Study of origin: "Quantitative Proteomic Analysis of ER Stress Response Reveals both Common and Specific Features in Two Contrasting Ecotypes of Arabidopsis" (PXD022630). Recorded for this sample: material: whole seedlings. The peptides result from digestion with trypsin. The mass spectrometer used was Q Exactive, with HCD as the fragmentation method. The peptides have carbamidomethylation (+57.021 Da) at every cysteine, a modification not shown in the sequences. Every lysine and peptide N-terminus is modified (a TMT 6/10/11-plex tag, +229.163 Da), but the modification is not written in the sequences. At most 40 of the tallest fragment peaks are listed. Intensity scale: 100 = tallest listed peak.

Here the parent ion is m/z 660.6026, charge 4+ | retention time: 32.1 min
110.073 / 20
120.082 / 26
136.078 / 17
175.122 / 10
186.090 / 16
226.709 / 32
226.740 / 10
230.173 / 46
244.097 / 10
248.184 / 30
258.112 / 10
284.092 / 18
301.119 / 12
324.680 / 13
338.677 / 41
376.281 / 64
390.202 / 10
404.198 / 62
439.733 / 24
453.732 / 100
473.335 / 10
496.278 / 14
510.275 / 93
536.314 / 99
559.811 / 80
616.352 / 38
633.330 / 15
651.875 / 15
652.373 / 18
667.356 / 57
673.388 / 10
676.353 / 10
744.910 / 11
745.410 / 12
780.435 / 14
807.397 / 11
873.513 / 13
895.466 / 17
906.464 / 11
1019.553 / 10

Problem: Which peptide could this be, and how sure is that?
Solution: DHGHMVIVLAEGAGQDLMCK
Posterior probability: 99%

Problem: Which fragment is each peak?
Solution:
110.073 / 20 imm. H
120.082 / 26 ?
136.078 / 17 ?
175.122 / 10 ?
186.090 / 16 int GQ
226.709 / 32 ?
226.740 / 10 ?
230.173 / 46 tag ion
244.097 / 10 int QD
248.184 / 30 ?
258.112 / 10 int AEG
284.092 / 18 ?
301.119 / 12 int GQD
324.680 / 13 ?
338.677 / 41 b4^2
376.281 / 64 y1
390.202 / 10 ?
404.198 / 62 b5^2
439.733 / 24 y5-NH3^2
453.732 / 100 b6^2
473.335 / 10 ?
496.278 / 14 ?
510.275 / 93 b7^2
536.314 / 99 y2
559.811 / 80 b8^2
616.352 / 38 b9^2
633.330 / 15 ?
651.875 / 15 b10^2
652.373 / 18 b10^2 13C
667.356 / 57 y3
673.388 / 10 ?
676.353 / 10 b4
744.910 / 11 b12^2
745.410 / 12 b12^2 13C
780.435 / 14 y4
807.397 / 11 b5
873.513 / 13 ?
895.466 / 17 y5
906.464 / 11 b6
1019.553 / 10 b7